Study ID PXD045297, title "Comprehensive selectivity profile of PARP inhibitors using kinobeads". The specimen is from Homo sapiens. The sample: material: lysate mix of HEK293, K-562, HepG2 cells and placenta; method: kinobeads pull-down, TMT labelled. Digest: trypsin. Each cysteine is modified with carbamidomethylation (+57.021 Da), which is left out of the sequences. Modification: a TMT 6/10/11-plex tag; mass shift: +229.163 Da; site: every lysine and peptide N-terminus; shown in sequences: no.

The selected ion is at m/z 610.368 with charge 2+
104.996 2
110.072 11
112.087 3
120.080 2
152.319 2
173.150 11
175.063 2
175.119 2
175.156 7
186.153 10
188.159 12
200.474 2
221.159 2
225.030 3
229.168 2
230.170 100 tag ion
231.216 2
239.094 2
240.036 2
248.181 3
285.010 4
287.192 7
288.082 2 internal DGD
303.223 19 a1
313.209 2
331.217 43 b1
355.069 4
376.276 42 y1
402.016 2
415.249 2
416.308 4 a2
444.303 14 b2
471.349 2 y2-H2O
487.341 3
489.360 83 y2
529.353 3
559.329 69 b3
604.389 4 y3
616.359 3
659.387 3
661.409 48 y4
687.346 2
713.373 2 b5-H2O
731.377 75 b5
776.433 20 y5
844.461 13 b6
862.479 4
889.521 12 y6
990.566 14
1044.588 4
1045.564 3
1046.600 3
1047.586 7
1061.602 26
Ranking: {"TLDGDIK": "near certain"}
Calculated monoisotopic mass: 1218.7225 Da | Protein: STE20-like serine/threonine-protein kinase (SLK, Q9H2G2) | Neutral mass: 1218.721 Da | Stretches of unproven order: none